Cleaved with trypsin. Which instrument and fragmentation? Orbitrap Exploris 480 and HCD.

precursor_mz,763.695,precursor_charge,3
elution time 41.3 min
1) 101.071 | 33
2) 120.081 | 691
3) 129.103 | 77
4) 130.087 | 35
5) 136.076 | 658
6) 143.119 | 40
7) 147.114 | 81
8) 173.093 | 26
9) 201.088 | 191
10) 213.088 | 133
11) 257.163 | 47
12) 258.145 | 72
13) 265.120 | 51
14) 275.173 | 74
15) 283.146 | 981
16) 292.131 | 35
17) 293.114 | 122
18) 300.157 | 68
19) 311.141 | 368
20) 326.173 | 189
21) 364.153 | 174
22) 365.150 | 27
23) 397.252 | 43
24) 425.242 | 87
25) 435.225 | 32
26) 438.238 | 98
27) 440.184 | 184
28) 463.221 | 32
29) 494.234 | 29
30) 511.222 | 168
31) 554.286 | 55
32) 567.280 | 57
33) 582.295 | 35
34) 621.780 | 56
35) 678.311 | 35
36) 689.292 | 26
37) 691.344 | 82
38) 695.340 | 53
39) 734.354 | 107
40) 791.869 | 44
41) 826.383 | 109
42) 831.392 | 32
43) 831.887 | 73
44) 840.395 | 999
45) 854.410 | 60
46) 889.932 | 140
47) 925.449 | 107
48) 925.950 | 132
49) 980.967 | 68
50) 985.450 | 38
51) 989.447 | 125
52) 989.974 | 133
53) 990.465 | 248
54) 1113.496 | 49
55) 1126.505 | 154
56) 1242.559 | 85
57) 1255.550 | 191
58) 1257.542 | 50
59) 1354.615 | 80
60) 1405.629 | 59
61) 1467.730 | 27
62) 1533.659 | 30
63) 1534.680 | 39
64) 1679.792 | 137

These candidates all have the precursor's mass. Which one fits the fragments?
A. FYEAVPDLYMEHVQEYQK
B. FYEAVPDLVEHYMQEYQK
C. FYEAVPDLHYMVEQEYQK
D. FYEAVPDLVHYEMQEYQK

FYEAVPDLVEHYMQEYQK (B).

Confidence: 0.99
Interpreted peaks:
147.114 y1
275.173 y2
438.238 y3
567.280 y4
695.340 y5
826.383 y6
989.447 y7
1126.505 y8
1255.550 y9
1354.615 y10
734.354 y11^2
791.869 y12^2
1679.792 y13
840.395 y13^2
889.932 y14^2
925.449 y15^2
989.974 y16^2
311.141 b2
440.184 b3
511.222 b4
129.103 y1-18
130.087 y1-17
257.163 y2-18
258.145 y2-17
678.311 y5-17
831.392 y13-18^2
831.887 y13-17^2
980.967 y16-18^2
283.146 a2
173.093 internal-EA-28
201.088 internal-EA
213.088 internal-PD
265.120 internal-YE-28
292.131 internal-YQ
293.114 internal-YE
300.157 internal-EAV
326.173 internal-PDL
364.153 internal-YEA
425.242 internal-VPDL
463.221 internal-YEAV
554.286 internal-PDLVE
691.344 internal-PDLVEH
101.071 imm Q
120.081 imm F
136.076 imm Y
925.950 y15^2 M+1